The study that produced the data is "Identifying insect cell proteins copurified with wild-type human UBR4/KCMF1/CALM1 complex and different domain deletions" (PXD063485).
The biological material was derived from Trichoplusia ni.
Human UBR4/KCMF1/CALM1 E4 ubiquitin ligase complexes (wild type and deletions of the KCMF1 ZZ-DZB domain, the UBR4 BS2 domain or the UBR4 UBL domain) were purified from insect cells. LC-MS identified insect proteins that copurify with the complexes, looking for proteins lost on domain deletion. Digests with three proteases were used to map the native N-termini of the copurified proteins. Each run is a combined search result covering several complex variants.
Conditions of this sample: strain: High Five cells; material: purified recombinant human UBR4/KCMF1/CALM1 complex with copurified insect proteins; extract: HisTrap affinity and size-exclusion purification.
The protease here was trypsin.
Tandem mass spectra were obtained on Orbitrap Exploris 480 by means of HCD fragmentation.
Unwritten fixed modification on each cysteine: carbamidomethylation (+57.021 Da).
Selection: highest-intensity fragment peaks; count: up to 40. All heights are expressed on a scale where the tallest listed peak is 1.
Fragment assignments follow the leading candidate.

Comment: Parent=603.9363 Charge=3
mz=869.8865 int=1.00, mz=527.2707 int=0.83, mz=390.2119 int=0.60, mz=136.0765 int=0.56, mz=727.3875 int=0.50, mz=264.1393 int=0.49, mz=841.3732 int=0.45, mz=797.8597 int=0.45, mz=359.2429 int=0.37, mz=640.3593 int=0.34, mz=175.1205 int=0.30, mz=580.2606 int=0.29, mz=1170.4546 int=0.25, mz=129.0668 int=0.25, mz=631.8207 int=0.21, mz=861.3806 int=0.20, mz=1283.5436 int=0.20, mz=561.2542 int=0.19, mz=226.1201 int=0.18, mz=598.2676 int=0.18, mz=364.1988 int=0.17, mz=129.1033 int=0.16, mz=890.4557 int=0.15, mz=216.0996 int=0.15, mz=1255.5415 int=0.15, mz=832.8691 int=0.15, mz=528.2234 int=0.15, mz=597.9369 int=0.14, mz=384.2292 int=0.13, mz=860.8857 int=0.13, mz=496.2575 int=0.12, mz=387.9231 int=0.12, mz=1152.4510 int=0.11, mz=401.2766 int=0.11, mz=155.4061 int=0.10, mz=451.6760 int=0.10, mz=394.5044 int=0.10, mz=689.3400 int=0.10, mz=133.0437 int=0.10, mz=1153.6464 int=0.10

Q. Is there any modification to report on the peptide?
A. No reportable modification.

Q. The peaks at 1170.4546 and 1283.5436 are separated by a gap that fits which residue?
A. Gap 113.0890: leucine or isoleucine (L/I), residue mass 113.0841.

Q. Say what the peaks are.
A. 175.1205 (y1), 390.2119 (y3), 527.2707 (y4), 264.1393 (y4++), 640.3593 (y5), 727.3875 (y6), 364.1988 (y6++), 890.4557 (y7), 496.2575 (y8++), 631.8207 (y10++), 689.3400 (y11++), 797.8597 (y13++), 841.3732 (y14++), 561.2542 (y14+++), 869.8865 (y15++), 580.2606 (y15+++), 129.0668 (b2), 216.0996 (b3), 1170.4546 (b11), 1283.5436 (b12), 832.8691 (y14-NH3++), 860.8857 (y15-H2O++), 861.3806 (y15-NH3++), 451.6760 (b9-H2O++), 1152.4510 (b11-H2O), 1255.5415 (a12), 597.9369 (parent-H2O+++), 598.2676 (parent-NH3+++), 133.0437 (imm C(cam)), 136.0765 (imm Y)

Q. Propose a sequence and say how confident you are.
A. {"AGSGCDRDTYSLHSQR": "99%"}